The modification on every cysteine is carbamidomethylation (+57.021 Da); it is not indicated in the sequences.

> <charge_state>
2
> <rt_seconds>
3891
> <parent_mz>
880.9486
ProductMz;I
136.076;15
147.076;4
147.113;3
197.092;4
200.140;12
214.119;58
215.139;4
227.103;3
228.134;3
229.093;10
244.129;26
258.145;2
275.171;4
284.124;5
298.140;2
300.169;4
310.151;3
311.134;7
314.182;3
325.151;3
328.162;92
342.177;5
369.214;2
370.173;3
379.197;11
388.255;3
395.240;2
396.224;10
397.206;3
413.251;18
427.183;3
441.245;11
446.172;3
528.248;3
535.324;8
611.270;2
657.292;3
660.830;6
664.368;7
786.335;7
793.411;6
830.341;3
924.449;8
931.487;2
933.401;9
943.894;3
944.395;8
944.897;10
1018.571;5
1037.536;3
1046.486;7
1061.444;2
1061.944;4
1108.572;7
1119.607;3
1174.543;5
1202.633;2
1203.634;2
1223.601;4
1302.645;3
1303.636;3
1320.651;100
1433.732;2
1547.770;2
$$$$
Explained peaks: [(147.113, "y(1)"), (275.171, "y(2)"), (388.255, "y(3)"), (535.324, "y(4)"), (664.368, "y(5)"), (793.411, "y(6)"), (924.449, "y(7)"), (1037.536, "y(8)"), (1108.572, "y(9)"), (1223.601, "y(10)"), (1320.651, "y(11)"), (660.830, "y(11) 2+"), (1433.732, "y(12)"), (1547.770, "y(13)"), (214.119, "b(2)"), (328.162, "b(3)"), (441.245, "b(4)"), (258.145, "y(2)-NH3"), (1302.645, "y(11)-H2O"), (1303.636, "y(11)-NH3"), (197.092, "b(2)-NH3"), (310.151, "b(3)-H2O"), (311.134, "b(3)-NH3"), (300.169, "a(3)"), (413.251, "a(4)"), (200.140, "internal NI-CO"), (228.134, "internal NI"), (229.093, "internal NN"), (284.124, "internal PDA"), (342.177, "internal NNI"), (397.206, "internal IPDA"), (528.248, "internal PDALM"), (657.292, "internal PDALME")]
What it could be:
- VNNIPDALMEEFLQK - 0.99
Mods: none; Elemental formula: C78H125N19O25S; Precursor mass error: +0.7 ppm; Intensity explained: 71%; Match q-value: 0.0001; Source protein: Slr0907 protein (slr0907, Q55374); Position in protein: 515-529; Taxon: Synechocystis sp.; Measured neutral mass: 1759.883 Da; Order not fixed by the main ion series: V1-N2

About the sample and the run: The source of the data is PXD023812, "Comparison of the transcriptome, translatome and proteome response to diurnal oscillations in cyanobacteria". This one is from Synechocystis sp. PCC 6803 substr. GT-I. Protease: trypsin. Fragmentation: HCD; instrument: Q Exactive HF.